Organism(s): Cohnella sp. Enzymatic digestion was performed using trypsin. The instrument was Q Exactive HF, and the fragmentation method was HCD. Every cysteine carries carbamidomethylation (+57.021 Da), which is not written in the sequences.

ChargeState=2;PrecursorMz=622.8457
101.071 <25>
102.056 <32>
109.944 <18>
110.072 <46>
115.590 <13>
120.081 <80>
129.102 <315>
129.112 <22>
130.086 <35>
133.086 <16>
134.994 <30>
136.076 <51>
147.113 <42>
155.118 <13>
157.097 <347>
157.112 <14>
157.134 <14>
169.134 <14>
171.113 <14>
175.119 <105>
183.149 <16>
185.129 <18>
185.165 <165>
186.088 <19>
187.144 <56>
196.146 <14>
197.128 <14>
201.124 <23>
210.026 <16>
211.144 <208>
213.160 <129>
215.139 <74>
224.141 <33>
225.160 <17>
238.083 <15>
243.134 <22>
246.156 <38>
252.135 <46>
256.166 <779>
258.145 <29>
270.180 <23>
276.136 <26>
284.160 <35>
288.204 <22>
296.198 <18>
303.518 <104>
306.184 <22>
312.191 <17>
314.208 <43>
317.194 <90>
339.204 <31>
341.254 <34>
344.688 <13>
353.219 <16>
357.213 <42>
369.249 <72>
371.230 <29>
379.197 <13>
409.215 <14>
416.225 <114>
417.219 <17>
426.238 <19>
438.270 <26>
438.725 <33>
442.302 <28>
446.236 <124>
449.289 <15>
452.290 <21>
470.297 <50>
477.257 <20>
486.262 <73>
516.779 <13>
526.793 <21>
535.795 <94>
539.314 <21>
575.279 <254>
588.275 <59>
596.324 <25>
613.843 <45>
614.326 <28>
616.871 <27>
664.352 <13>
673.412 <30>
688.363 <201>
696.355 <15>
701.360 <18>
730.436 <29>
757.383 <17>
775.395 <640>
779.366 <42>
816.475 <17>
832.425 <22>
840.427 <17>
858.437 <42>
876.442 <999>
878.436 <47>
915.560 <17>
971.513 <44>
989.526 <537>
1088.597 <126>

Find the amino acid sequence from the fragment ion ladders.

Precursor at m/z 622.8457 and 2+, hence neutral mass 1243.677 Da.

y ions read from the C-terminal end; the starting point is water plus a proton (19.018):
y1 175.119: +156.101 = R
y2 246.156: +71.037 = A
y3 317.194: +71.038 = A
y4 446.236: +129.042 = E
y5 575.279: +129.043 = E
y6 688.363: +113.084 = L/I
y7 775.395: +87.032 = S
y8 876.442: +101.047 = T
y9 989.526: +113.084 = L/I
y10 1088.597: +99.071 = V
Intact peptide (MH+) less the final y ion: 156.09 = possibly R, or G + V (order not shown)

b series from the N-terminal end, starting value H+ (1.007):
b? 157.097: +156.090 = possibly R, or G + V (order not shown)
b? 256.166: +99.069 = V
b? 369.249: +113.083 = L/I
b? 470.297: +101.048 = T

That gives [156.090]VLTSLEEAAR; these steps do not settle the rest. L is written for L/I.

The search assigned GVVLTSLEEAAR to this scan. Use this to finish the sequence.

GV weighs 156.090, for the gap of 156.090.
The peptide's calculated mass is 1243.677 Da.

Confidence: 99%
Assignments:
175.119 → y1
246.156 → y2
317.194 → y3
446.236 → y4
575.279 → y5
688.363 → y6
344.688 → y6^2
775.395 → y7
876.442 → y8
438.725 → y8^2
989.526 → y9
1088.597 → y10
157.097 → b2
256.166 → b3
369.249 → b4
470.297 → b5
757.383 → y7-H2O
379.197 → y7-H2O^2
858.437 → y8-H2O
971.513 → y9-H2O
486.262 → y9-H2O^2
535.795 → y10-H2O^2
452.290 → b5-H2O
539.314 → b6-H2O
129.102 → a2
341.254 → a4
442.302 → a5
613.843 → prec-H2O^2
185.165 → VL-CO internal
187.144 → LT-CO internal
197.128 → LT-H2O internal
201.124 → SL internal
213.160 → VL internal
215.139 → LT internal
243.134 → LE internal
296.198 → VLT-H2O internal
314.208 → VLT internal
102.056 → imm(E)
129.112 → imm(R)